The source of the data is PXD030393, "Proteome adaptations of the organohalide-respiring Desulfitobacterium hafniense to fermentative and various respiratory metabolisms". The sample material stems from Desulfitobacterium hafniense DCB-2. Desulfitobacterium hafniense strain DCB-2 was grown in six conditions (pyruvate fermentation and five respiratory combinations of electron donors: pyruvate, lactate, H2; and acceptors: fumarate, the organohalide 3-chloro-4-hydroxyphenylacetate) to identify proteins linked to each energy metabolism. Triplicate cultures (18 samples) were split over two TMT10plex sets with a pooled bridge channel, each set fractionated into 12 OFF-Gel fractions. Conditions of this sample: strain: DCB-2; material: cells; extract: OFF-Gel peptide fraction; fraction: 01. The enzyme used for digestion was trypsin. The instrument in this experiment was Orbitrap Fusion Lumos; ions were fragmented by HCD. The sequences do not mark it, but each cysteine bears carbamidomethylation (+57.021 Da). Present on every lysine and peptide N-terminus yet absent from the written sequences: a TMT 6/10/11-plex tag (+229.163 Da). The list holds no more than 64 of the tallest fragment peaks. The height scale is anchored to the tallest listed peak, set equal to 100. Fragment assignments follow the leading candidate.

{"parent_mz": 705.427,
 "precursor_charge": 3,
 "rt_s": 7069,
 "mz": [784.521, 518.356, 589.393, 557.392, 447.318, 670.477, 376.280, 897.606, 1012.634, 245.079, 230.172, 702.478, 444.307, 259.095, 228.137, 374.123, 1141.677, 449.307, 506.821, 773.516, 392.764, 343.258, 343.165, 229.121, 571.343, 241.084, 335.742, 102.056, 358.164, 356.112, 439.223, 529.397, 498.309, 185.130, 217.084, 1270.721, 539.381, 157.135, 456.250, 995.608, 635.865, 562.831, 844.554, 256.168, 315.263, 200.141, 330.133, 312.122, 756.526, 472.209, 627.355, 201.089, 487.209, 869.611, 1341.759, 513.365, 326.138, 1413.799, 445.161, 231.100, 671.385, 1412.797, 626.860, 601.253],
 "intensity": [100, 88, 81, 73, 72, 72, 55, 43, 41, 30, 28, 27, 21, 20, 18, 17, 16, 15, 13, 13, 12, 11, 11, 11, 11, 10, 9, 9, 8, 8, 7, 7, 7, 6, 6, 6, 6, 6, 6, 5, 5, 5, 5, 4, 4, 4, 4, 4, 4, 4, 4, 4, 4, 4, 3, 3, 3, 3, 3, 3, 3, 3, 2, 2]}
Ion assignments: imm E (102.056), int AL-CO (157.135), int AL (185.130), int LN-CO (200.141), int EA (201.089), int DE-CO (217.084), int LN (228.137), int LD (229.121), cleaved tag (230.172), int EE-CO (231.100), int EE-H2O (241.084), int DE (245.079), int AAL (256.168), int EE (259.095), int EEA-H2O (312.122), a1 (315.263), int EEA (330.133), int NLD (343.165), b1 (343.258), int DEE-H2O (356.112), int LDE (358.164), int DEE (374.123), y1 (376.280), b2 (444.307), int DEEA (445.161), y2 (447.318), int LNLD (456.250), int NLDE (472.209), int LDEE (487.209), y3 (518.356), a3 (529.397), b3-H2O (539.381), b3 (557.392), y4 (589.393), b4 (670.477), y5 (702.478), a5 (756.526), y6 (773.516), b5 (784.521), y7 (844.554), a6 (869.611), b6 (897.606), b7-NH3 (995.608), b7 (1012.634), b8 (1141.677), b9 (1270.721), b10 (1341.759), b11 (1412.797), b11 iso1 (1413.799)
Likeliest peptide: ITILNLDEEAALAAAK - 99%
Mods: only the fixed ones | Chemical formula: C89[13C]8H166N20[15N]2O29 | Calculated mass: 2113.2400 Da | Explained intensity: 91% | Protein: Extracellular solute-binding protein family 5 (Dhaf_1271, B8G1B3) | Protein's organism: Desulfitobacterium hafniense | Measured neutral mass: 2113.259 Da